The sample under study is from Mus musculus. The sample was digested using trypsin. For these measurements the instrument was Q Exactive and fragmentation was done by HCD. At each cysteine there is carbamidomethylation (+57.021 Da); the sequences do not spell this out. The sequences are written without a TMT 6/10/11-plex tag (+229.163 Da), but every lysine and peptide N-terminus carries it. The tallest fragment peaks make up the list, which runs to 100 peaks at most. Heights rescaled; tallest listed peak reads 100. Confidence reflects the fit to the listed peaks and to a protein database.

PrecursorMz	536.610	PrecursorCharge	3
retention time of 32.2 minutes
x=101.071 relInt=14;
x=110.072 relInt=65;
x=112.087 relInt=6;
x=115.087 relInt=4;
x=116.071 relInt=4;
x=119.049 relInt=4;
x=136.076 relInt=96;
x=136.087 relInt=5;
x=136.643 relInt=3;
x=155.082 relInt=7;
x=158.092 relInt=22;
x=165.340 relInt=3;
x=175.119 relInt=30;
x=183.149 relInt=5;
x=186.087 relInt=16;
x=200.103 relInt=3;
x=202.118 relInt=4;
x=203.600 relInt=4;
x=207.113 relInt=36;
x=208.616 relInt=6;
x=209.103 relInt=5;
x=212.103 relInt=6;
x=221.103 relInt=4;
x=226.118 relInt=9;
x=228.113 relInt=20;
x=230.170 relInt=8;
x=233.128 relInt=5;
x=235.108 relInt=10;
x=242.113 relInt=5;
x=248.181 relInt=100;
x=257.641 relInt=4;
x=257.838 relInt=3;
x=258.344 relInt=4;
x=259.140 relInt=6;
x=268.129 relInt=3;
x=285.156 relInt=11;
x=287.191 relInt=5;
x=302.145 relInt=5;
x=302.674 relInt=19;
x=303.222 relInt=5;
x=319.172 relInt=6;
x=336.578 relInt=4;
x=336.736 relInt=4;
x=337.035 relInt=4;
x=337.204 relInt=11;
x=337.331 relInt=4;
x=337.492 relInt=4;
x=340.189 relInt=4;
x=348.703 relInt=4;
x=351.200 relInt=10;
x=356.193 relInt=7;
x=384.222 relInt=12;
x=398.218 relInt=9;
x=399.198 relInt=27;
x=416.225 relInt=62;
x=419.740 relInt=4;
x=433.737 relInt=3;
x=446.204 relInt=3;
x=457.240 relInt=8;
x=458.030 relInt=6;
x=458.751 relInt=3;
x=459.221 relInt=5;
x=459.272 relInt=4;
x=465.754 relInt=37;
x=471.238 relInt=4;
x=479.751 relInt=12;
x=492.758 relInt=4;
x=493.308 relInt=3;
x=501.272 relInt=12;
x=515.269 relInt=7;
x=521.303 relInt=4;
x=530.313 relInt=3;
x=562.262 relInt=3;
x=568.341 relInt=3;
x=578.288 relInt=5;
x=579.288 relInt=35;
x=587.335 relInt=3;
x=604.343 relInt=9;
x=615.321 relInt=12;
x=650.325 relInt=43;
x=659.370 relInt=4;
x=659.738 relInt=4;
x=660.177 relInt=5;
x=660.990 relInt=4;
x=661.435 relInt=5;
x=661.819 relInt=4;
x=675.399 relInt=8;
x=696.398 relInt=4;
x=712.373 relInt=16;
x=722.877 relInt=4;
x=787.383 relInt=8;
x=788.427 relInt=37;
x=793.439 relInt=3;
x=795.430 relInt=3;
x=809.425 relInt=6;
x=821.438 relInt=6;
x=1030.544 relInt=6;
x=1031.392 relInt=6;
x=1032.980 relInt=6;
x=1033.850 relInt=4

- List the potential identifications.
  1. YAQTQHAYPGSR, 99%

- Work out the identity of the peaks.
  101.071 (imm. Q) | 110.072 (imm. H) | 112.087 (imm. R-NH3) | 136.076 (imm. Y) | 158.092 (y1-NH3) | 175.119 (y1) | 200.103 (y4-NH3 2+) | 208.616 (y4 2+) | 230.170 (intact tag) | 242.113 (int. PGS) | 302.145 (y3-NH3) | 319.172 (y3) | 398.218 (y4-H2O) | 399.198 (y4-NH3) | 416.225 (y4) | 471.238 (b6-NH3 2+) | 479.751 (b6 2+) | 515.269 (b7 2+) | 562.262 (y5-NH3) | 579.288 (y5) | 650.325 (y6) | 787.383 (y7) | 793.439 (a5) | 821.438 (b5)

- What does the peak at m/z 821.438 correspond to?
  m/z: 821.438 | Ion: b5 | Description: the first 5 residues (YAQTQ), charge 1+

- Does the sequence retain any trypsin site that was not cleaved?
  Count: 0.